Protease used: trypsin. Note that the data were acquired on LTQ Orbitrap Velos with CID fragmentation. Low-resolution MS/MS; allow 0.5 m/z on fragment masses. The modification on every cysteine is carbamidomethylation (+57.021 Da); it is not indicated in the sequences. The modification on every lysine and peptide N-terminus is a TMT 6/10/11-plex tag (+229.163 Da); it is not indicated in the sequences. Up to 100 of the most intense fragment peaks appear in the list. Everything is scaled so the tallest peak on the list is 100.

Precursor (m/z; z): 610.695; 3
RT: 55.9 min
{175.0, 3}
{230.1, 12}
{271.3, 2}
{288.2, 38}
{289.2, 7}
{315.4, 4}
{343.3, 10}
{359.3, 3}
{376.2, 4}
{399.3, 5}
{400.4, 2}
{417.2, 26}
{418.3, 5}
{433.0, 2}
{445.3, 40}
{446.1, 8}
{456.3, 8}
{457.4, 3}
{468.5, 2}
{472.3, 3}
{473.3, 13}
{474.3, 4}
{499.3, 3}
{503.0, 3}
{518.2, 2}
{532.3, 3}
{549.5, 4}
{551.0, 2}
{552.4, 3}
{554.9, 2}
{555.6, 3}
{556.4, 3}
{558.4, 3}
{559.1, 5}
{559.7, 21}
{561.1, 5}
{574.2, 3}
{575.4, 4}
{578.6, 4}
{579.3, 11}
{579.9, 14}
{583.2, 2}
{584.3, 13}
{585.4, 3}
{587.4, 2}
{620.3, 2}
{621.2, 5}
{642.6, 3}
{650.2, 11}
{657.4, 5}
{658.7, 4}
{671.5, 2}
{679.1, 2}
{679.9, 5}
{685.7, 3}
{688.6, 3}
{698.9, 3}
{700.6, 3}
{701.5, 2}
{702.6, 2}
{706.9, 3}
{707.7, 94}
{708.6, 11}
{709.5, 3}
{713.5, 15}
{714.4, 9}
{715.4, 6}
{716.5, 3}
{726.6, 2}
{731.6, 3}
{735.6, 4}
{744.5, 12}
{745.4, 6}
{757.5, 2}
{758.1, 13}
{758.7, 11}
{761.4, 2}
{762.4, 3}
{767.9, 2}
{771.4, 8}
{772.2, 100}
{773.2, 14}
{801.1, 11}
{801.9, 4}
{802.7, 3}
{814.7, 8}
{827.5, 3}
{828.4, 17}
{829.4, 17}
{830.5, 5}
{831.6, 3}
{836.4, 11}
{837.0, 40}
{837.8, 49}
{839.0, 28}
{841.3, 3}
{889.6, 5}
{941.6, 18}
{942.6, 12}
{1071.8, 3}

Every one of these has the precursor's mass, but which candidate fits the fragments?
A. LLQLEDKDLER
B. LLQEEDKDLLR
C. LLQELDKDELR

C
Match counts for b and y ions: 14 for A, 12 for B and 18 for C.

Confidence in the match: 99%
Annotated peaks: 175.0 y1, 288.2 y2, 417.2 y3, 532.3 y4, 889.6 y5, 445.3 y5^2, 559.7 y7^2, 744.5 y10^2, 343.3 b1, 456.3 b2, 584.3 b3, 713.5 b4, 941.6 b6, 650.2 b7^2, 707.7 b8^2, 772.2 b9^2, 828.4 b10^2, 556.4 a3, 418.3 y3 M+1, 457.4 b2 M+1, 585.4 b3 M+1, 714.4 b4 M+1, 942.6 b6 M+1